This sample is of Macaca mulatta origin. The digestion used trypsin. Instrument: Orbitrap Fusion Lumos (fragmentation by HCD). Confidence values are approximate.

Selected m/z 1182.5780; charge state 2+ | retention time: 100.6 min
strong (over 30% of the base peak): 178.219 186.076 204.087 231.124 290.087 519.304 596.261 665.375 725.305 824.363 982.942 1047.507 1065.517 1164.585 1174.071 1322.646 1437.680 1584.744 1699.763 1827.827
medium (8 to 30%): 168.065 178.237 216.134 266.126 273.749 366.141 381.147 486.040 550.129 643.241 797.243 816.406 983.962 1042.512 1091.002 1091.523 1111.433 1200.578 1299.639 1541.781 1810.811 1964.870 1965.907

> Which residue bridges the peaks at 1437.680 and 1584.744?
The residue matching the gap of 147.064 is phenylalanine (F), residue mass 147.068.

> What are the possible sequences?
ALSKHQDFDSAVQLVENFC(+57.02)R
ID confidence: confident, 99%
Lower-ranked matches: none found

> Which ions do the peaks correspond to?
519.304 → b5-18
1322.646 → y11
1699.763 → y14
1065.517 → y8
1584.744 → y13
1827.827 → y15
1174.071 → parent-17^2+
725.305 → y5
1164.585 → y9
596.261 → y4
1437.680 → y12
982.942 → y16^2+
665.375 → b6
824.363 → y6
1047.507 → y8-18
216.134 → int. SK
1964.870 → y16
1299.639 → b12
266.126 → int. HQ
1200.578 → b11
1810.811 → y15-17
1042.512 → b9

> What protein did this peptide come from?
Prothrombin (F2, A0A5F8AUQ8), residues 288 to 307; it is shared, with other genes numbering 1.